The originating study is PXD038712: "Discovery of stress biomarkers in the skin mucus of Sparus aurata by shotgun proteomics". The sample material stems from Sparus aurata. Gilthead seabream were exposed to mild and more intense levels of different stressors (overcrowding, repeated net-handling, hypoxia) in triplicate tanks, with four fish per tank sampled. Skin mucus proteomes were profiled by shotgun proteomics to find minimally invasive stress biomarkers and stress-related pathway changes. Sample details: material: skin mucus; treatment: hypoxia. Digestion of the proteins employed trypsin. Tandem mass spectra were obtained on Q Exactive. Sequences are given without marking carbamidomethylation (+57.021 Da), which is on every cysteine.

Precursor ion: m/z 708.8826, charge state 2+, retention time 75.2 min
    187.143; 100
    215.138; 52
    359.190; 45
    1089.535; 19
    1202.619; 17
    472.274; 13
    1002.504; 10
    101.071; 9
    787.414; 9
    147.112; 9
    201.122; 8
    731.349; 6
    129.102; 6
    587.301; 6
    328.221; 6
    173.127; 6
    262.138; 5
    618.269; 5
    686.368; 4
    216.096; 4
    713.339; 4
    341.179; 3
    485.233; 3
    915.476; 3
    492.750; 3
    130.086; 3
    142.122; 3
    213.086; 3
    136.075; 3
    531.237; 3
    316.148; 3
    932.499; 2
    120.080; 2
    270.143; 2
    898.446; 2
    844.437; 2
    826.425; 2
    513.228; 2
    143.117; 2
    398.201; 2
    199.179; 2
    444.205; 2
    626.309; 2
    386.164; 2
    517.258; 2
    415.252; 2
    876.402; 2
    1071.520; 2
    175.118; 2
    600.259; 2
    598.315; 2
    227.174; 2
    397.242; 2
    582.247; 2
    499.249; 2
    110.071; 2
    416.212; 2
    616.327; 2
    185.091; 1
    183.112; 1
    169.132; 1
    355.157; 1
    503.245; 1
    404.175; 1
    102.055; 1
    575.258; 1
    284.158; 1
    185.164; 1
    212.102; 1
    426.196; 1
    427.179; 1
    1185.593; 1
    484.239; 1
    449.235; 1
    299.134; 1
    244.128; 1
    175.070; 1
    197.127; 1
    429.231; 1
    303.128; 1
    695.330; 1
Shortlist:
- TILSSQTVDIPDK (confidence 99%)
Modified residues: none; Mass error: -0.1 ppm; Matched intensity: 83%; Bond coverage: 11 of 12; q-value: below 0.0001; From protein: Large ribosomal subunit protein uL6 (RPL9, A0A671TGX5); Protein positions: 3-15; Species: Sparus aurata; Precursor neutral mass: 1415.751 Da
Annotation: [(187.143, "a2+"), (215.138, "b2+"), (359.190, "y3+"), (1089.535, "y10+"), (1202.619, "y11+"), (472.274, "y4+"), (1002.504, "y9+"), (101.071, "immonium Q"), (787.414, "y7+"), (147.112, "y1+"), (201.122, "int. LS"), (129.102, "y1-H2O+"), (587.301, "y5+"), (328.221, "b3+"), (173.127, "int. LS-CO"), (262.138, "y2+"), (686.368, "y6+"), (216.096, "int. SQ"), (341.179, "y3-H2O+"), (915.476, "y8+"), (492.750, "y9-H2O++"), (130.086, "y1-NH3+"), (213.086, "int. PD"), (316.148, "int. TVD"), (898.446, "y8-NH3+"), (199.179, "int. IL-CO"), (444.205, "int. QTVD"), (415.252, "b4+"), (1071.520, "y10-H2O+"), (227.174, "int. IL"), (397.242, "b4-H2O+"), (416.212, "int. LSSQ"), (185.091, "int. PD-CO"), (183.112, "int. LS-H2O"), (404.175, "int. SSQT"), (1185.593, "y11-NH3+"), (449.235, "y8-H2O++"), (244.128, "y2-H2O+"), (175.070, "int. SS"), (197.127, "b2-H2O+"), (429.231, "int. TVDI"), (303.128, "int. SSQ")]